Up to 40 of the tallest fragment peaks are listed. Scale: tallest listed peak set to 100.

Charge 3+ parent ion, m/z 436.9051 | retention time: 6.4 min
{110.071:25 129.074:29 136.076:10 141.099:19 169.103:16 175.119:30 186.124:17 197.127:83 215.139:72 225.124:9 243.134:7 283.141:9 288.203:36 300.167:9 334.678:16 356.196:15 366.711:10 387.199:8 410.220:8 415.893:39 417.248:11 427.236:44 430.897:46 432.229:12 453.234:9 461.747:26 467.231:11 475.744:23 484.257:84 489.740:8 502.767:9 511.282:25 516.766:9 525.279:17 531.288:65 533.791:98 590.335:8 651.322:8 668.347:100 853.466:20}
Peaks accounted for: 175.119 y1, 288.203 y2, 417.248 y3, 531.288 y4, 668.347 y5, 334.678 y5^2+, 853.466 y6, 427.236 y6^2+, 484.257 y7^2+, 533.791 y8^2+, 356.196 y8^3+, 590.335 y9^2+, 243.134 b2, 651.322 y5-NH3, 475.744 y7-NH3^2+, 525.279 y8-NH3^2+, 225.124 b2-H2O, 215.139 a2, 300.167 int. NK(cam), 110.071 imm(H)
Top hit: EIVNK(cam)HNELR - fairly high
PTMs: carbamidomethylation on K5
Molecular formula: C55H93N19O18
Precursor error: -0.9 ppm
Cleavages seen: 9 of 9
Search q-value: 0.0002
Neutral mass: 1307.693 Da

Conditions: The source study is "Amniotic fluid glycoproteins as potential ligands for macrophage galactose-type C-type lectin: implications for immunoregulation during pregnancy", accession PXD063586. Taxonomy: Homo sapiens. Recorded for this sample: material: amniotic fluid. Proteolytic enzyme: trypsin. Acquisition was done on Orbitrap Exploris 480.